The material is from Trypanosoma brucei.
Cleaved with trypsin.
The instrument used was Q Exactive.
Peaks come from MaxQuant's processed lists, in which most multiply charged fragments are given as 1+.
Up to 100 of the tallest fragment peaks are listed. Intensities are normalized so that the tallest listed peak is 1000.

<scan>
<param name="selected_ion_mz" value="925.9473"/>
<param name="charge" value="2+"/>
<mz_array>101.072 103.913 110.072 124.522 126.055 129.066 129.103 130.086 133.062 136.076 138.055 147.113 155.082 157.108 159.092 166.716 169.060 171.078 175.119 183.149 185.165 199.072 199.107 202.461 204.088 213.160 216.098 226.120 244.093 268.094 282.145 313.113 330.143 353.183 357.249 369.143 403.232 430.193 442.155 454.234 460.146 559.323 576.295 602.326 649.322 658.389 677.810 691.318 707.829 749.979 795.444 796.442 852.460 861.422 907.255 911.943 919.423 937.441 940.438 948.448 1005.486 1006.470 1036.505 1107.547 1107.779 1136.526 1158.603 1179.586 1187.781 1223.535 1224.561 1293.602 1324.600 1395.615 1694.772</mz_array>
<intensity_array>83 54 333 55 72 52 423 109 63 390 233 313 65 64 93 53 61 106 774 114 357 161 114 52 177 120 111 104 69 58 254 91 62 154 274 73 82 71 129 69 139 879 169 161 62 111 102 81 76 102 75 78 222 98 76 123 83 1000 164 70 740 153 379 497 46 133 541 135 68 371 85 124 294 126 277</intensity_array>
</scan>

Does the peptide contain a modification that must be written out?
Yes, the peptide has carbamidomethylation on C15.

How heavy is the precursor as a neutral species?
By the relation M = (m/z − 1.00728) × 2, M is 1849.880 Da.

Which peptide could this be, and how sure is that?
GVPTTATSMGSAVDC(cam)QLR
Confidence: 90%

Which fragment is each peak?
{"imm. Q": 101.07, "a2": 129.10, "y1-H2O": 157.11, "y1": 175.12, "int GSA": 216.10, "y4": 576.30, "y5": 691.32, "y7": 861.42, "y8": 948.45, "y9": 1005.49, "y10": 1136.53, "y11": 1223.54, "y12": 1324.60, "y13": 1395.62, "y16": 1694.77}
Probably mixed in: VLENTDAAVGYDAQLDR (2+, m/z 925.45): b2 213.16, y5 602.33, y8 937.44, y9 1036.51, y10 1107.55, y12 1293.60